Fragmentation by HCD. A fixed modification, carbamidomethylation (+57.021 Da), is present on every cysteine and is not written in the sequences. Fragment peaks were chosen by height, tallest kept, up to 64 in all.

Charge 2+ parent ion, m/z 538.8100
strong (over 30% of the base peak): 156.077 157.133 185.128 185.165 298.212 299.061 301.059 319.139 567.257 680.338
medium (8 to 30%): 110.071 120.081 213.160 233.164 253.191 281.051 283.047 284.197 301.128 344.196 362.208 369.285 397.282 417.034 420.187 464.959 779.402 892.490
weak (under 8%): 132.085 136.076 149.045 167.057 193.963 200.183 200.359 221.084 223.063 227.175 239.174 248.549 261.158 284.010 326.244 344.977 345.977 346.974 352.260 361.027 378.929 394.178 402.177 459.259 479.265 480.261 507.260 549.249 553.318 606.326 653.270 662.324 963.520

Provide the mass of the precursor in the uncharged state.
Taking the proton mass 1.00728 off the m/z and then multiplying by 2 gives 1075.605 Da.

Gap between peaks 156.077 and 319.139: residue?
That is a gap of 163.062, so it matches tyrosine (Y) (residue mass 163.063).

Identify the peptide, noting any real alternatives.
#1 LALVLFTYH, 0.99

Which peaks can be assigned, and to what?
  110.071 Imm-H
  120.081 Imm-F
  136.076 Imm-Y
  156.077 y1
  157.133 a2
  185.128 b2
  185.165 LV-CO internal
  213.160 LV internal
  233.164 LF-CO internal
  261.158 LF internal
  284.197 ALV internal
  298.212 b3
  301.128 y2-H2O
  319.139 y2
  326.244 LVL internal
  344.196 LFT-H2O internal
  362.208 LFT internal
  369.285 a4
  397.282 b4
  402.177 y3-H2O
  420.187 y3
  549.249 y4-H2O
  567.257 y4
  662.324 y5-H2O
  680.338 y5
  779.402 y6
  892.490 y7
  963.520 y8

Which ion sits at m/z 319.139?
Identity of m/z 319.139: y2 - the last 2 residues (YH), charge 1+.

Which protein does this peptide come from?
Polyprenol dehydrogenase (DHRSX, Q8N5I4), residues 213 to 221.

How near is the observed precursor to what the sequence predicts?
Against the calculated m/z of 538.8106, the error is -1.1 ppm.

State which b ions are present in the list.
b2, b3 and b4.